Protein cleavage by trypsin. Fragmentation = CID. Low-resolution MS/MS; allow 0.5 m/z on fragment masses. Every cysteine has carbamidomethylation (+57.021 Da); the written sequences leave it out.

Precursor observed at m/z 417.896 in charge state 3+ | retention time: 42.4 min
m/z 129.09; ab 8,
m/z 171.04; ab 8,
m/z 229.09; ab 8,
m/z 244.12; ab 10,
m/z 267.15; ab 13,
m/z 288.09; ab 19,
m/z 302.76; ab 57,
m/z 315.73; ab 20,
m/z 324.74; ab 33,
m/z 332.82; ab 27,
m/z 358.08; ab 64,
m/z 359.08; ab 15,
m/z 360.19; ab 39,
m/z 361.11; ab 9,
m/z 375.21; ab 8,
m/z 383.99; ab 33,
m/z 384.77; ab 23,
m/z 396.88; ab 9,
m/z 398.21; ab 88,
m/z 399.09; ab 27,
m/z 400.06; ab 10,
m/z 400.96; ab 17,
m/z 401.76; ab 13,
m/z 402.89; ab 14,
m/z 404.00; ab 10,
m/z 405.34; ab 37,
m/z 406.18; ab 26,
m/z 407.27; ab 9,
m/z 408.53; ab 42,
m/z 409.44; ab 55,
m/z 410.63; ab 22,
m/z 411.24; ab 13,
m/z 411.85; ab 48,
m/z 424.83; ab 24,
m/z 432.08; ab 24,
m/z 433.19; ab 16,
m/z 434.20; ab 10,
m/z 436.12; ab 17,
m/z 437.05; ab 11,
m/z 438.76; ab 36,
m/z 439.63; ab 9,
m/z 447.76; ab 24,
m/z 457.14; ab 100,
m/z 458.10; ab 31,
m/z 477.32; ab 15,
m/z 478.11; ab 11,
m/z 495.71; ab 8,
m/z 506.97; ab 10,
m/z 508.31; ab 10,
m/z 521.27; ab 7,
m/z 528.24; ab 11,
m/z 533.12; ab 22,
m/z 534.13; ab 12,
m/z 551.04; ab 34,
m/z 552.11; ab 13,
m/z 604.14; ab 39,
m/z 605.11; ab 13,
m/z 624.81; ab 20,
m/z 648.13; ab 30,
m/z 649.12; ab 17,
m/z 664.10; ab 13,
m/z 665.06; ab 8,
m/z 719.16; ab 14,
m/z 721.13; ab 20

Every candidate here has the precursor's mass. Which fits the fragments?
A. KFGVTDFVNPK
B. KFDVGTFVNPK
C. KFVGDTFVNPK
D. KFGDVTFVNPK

Option: A; peptide: KFGVTDFVNPK. Matches among the b and y ions: 17 for A, 10 for B, 14 for C and 12 for D.

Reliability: near certain, 99%
Fragment matches:
ion	m/z
y2	244.12
y3	358.08
y4	457.14
y4^2	229.09
y5	604.14
y5^2	302.76
y6	719.16
y6^2	360.19
b4	432.08
b5	533.12
b5^2	267.15
b6	648.13
b6^2	324.74
b7^2	398.21
b8^2	447.76
b8-18^2	438.76
p-18^3	411.85
y3+i	359.08
y4+i	458.10
y5+i	605.11
b6+i	649.12